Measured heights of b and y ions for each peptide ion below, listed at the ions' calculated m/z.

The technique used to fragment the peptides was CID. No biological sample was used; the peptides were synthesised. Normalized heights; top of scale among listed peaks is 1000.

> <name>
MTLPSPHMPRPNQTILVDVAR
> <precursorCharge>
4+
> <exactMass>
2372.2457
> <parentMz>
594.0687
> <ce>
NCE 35
233.10[40] b2
280.16[10] y5++
336.71[20] y6++
345.22[30] y3
346.18[20] b3
460.25[120] y4
461.27[20] y12+++
530.26[110] b5
559.32[170] y5
567.96[60] b15+++
582.99[30] y15+++
605.65[20] b16+++
615.34[40] y16+++
638.67[20] b17+++
644.35[20] y17+++
672.40[210] y6
676.70[930] y18+++
714.39[1000] y19+++
739.93[90] y13++
744.37[10] b13++
785.49[70] y7
794.89[120] b14++
805.45[30] y14++
851.43[200] b15++
907.97[110] b16++
1014.59[30] y9
END

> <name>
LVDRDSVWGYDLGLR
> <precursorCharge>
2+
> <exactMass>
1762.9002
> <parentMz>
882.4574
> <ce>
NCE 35
328.19[20] b3
345.22[20] y3
458.31[860] y4
484.29[60] b4
514.76[20] b9++
539.79[20] y9++
573.34[30] y5
583.30[20] y10++
596.29[20] b10++
599.31[260] b5
653.81[20] b11++
686.35[50] b6
710.35[40] b12++
718.87[570] y12++
736.40[50] y6
776.38[90] y13++
785.42[80] b7
793.42[150] y7
795.40[40] b14++
825.92[20] y14++
971.49[110] b8
979.50[280] y8
1028.52[40] b9
1078.57[80] y9
1165.60[350] y10
1191.58[50] b10
1280.63[110] y11
1306.61[1000] b11
1419.69[40] b12
1476.71[20] b13
1589.80[80] b14
END

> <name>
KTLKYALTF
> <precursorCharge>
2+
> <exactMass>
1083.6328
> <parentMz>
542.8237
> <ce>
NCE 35
166.09[174] y1
230.15[65] b2
267.13[739] y2
343.23[130] b3
380.22[87] y3
409.76[65] b7++
451.26[891] y4
460.28[891] b8++
471.33[217] b4
614.32[87] y5
634.39[152] b5
705.43[174] b6
742.41[130] y6
818.51[870] b7
855.50[391] y7
919.56[304] b8
956.55[1000] y8
END